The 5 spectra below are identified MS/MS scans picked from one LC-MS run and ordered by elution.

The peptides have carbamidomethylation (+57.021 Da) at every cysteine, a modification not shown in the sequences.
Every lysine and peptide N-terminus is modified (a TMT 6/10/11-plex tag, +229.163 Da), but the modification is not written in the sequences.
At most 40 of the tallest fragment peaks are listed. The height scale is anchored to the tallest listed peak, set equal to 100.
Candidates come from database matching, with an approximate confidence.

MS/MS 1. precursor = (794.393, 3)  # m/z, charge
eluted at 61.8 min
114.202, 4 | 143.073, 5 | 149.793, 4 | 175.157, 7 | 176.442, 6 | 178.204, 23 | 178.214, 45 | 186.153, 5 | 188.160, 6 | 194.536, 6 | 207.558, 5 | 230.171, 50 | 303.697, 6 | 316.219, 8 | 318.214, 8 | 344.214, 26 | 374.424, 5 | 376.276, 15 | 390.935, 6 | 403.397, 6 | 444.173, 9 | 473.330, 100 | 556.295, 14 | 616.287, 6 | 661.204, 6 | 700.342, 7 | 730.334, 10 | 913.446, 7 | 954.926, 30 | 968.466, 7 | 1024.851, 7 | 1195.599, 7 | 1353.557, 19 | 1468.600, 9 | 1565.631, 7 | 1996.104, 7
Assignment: NPDGSERPWCYTTDPK [very likely]
Modifications: only the fixed ones
Intensity explained: 55%
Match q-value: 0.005
Order taken from the database: P2-D3, G4-S5, E6-D14
Annotation: {"y1": 376.276, "y2": 473.330, "y13^2": 913.446, "b1": 344.214, "b3": 556.295, "b5": 700.342, "b14^2": 954.926, "b7-NH3": 968.466, "a1": 316.219, "internal PWC": 444.173, "cleaved tag": 230.171}

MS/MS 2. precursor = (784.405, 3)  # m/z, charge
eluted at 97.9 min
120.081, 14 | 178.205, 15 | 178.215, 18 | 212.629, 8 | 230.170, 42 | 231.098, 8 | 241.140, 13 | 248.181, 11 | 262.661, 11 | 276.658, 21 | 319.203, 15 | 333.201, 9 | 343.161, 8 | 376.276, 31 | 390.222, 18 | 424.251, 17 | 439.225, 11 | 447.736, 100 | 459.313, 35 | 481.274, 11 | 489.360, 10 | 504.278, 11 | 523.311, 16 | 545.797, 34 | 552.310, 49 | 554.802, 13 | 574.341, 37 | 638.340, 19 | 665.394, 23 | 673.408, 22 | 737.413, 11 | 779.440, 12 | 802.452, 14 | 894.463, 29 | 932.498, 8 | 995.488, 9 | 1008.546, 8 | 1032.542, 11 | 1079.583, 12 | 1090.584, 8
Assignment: GHGAINDLTFTEEVDM[+15.9949]K [near certain]
Modifications: oxidation on M16
Intensity explained: 86%
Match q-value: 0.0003
Order taken from the database: G1-H2, F10-T11
Annotation: {"y1": 376.276, "y2": 523.311, "y3": 638.340, "y4": 737.413, "y6": 995.488, "b2": 424.251, "b2^2": 212.629, "b3": 481.274, "b3^2": 241.140, "b4": 552.310, "b4^2": 276.658, "b5": 665.394, "b5^2": 333.201, "b6": 779.440, "b6^2": 390.222, "b7": 894.463, "b7^2": 447.736, "b8^2": 504.278, "b9^2": 554.802, "y2-CH4SO": 459.313, "y3-CH4SO": 574.341, "y4-CH4SO": 673.408, "y5-CH4SO": 802.452, "y7-CH4SO": 1032.542, "b7-NH3^2": 439.225, "b9-H2O": 1090.584, "b9-H2O^2": 545.797, "internal TE": 231.098, "internal IND": 343.161, "imm(F)": 120.081, "cleaved tag": 230.170}

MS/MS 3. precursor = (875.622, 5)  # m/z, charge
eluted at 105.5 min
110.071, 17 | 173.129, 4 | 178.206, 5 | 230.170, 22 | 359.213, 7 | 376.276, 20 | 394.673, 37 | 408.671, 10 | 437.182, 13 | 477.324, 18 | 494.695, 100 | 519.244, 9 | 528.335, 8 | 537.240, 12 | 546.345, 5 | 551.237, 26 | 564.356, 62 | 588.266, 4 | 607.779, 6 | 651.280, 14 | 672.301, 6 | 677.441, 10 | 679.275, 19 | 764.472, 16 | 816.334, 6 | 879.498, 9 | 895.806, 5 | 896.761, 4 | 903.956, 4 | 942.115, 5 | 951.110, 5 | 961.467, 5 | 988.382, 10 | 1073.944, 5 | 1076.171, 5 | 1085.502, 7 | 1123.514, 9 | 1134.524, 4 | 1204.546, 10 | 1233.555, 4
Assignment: ECCHGDLLECADDRADLAKYICENQDSISTK [near certain]
Modifications: only the fixed ones
Intensity explained: 78%
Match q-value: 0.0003
Order taken from the database: C10-D12, D13-D16, L17-K19, I21-Q25
Annotation: {"y1": 376.276, "y2": 477.324, "y3": 564.356, "y4": 677.441, "y5": 764.472, "y6": 879.498, "y19^3": 895.806, "b1": 359.213, "b2": 519.244, "b3": 679.275, "b4": 816.334, "b4^2": 408.671, "b5^2": 437.182, "b6": 988.382, "b6^2": 494.695, "b7^2": 551.237, "b8^2": 607.779, "b9^2": 672.301, "b16^2": 1073.944, "b19^3": 896.761, "b20^3": 951.110, "y3-H2O": 546.345, "a3": 651.280, "imm(H)": 110.071, "cleaved tag": 230.170}

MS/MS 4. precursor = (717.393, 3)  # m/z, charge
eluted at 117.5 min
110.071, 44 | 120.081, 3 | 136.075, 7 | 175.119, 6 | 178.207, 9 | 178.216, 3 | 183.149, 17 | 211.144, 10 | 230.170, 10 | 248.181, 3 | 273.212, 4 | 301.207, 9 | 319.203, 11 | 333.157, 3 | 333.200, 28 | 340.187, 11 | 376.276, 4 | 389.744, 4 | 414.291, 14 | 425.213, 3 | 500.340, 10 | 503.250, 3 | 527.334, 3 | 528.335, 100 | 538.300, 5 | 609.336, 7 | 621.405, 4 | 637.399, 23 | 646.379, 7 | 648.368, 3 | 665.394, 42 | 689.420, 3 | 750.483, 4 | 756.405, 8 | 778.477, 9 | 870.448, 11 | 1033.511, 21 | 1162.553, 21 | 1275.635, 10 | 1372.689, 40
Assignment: ALNHLPLEYNFALYSR [near certain]
Modifications: only the fixed ones
Intensity explained: 91%
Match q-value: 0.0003
Order taken from the database: Y14-S15
Annotation: {"y1": 175.119, "y3": 425.213, "y4": 538.300, "y5": 609.336, "y6": 756.405, "y7": 870.448, "y8": 1033.511, "y9": 1162.553, "y10": 1275.635, "y11": 1372.689, "b1": 301.207, "b2": 414.291, "b3": 528.335, "b4": 665.394, "b4^2": 333.200, "b5": 778.477, "b5^2": 389.744, "b4-NH3": 648.368, "a1": 273.212, "a3": 500.340, "a4": 637.399, "a5": 750.483, "internal LP-CO": 183.149, "internal LP": 211.144, "internal NFA": 333.157, "internal PLE": 340.187, "internal PLEY": 503.250, "imm(H)": 110.071, "imm(F)": 120.081, "imm(Y)": 136.075, "cleaved tag": 230.170}

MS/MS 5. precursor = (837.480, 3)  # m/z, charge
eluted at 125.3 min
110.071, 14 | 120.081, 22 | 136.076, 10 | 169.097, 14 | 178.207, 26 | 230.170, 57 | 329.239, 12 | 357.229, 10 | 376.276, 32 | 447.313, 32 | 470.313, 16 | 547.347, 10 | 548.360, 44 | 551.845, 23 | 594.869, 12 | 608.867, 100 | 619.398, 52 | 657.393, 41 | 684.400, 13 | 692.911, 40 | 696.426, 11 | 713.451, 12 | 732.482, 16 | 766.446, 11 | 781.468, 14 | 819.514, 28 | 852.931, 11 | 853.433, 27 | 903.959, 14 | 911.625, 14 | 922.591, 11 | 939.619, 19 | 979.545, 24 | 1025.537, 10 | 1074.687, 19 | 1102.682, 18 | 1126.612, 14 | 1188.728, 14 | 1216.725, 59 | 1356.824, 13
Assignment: VRVELLYNPAFCSLATAK [near certain]
Modifications: only the fixed ones
Intensity explained: 84%
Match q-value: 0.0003
Order taken from the database: R2-E4
Annotation: {"y1": 376.276, "y2": 447.313, "y3": 548.360, "y4": 619.398, "y5": 732.482, "y6": 819.514, "y7": 979.545, "y8": 1126.612, "b1": 329.239, "b4": 713.451, "b4^2": 357.229, "b6": 939.619, "b6^2": 470.313, "b7": 1102.682, "b7^2": 551.845, "b8": 1216.725, "b8^2": 608.867, "b9^2": 657.393, "b10^2": 692.911, "b11^2": 766.446, "b4-NH3": 696.426, "b6-NH3": 922.591, "b10-NH3^2": 684.400, "a6": 911.625, "a7": 1074.687, "a8": 1188.728, "internal PA": 169.097, "imm(F)": 120.081, "imm(Y)": 136.076, "cleaved tag": 230.170}

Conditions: Sample organism: Felis catus. Digestion: trypsin. Acquisition instrument: Orbitrap Fusion Lumos.